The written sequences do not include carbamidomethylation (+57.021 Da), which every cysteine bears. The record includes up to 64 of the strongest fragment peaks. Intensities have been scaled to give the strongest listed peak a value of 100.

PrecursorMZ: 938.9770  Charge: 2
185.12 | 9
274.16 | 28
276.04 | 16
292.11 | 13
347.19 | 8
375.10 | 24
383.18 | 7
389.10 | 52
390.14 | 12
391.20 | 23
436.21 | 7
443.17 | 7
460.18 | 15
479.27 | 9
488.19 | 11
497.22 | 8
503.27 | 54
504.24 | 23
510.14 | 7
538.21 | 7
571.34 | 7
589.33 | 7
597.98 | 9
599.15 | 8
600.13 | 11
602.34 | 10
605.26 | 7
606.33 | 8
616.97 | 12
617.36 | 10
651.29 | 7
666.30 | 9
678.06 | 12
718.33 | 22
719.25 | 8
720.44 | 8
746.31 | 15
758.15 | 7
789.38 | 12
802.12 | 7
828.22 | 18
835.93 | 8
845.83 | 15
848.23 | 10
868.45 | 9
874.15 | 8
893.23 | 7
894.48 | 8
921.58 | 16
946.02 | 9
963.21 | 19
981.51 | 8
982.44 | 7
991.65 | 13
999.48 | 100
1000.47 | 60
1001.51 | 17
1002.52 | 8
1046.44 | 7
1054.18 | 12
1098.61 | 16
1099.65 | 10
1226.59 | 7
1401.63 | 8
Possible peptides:
1) LCDVYQVPLATNPSTAK 99%
PTMs: only the fixed ones; Chemical formula: C82H133N21O27S; Theoretical neutral mass: 1875.9400 Da; Mass error: -0.3 ppm; Bond coverage: 10 of 16; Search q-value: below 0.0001; Source protein: Methylglyoxal synthase (mgsA, Q10YJ6); Position in protein: 250-266; Taxon: Trichodesmium erythraeum
Annotation: 503.27 y5+ | 617.36 y6+ | 718.33 y7+ | 789.38 y8+ | 999.48 y10+ | 1098.61 y11+ | 1226.59 y12+ | 274.16 b2+ | 389.10 b3+ | 488.19 b4+ | 651.29 b5+ | 981.51 y10-H2O+ | 460.18 a4+ | 390.14 b3+ isotope | 504.24 y5+ isotope | 719.25 y7+ isotope | 1000.47 y10+ isotope | 1099.65 y11+ isotope

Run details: The sample was prepared from Trichodesmium erythraeum IMS101. Proteins extracted, embedded in polyacrylamide tube gel, reduced, alkylated, trypsin digested, peptides extracted; label-free LC-MS/MS on Orbitrap Fusion. Recorded for this sample: strain: IMS101. Digest: trypsin. Instrument used: Orbitrap Fusion. The fragment scans are low resolution (about ±0.5 m/z).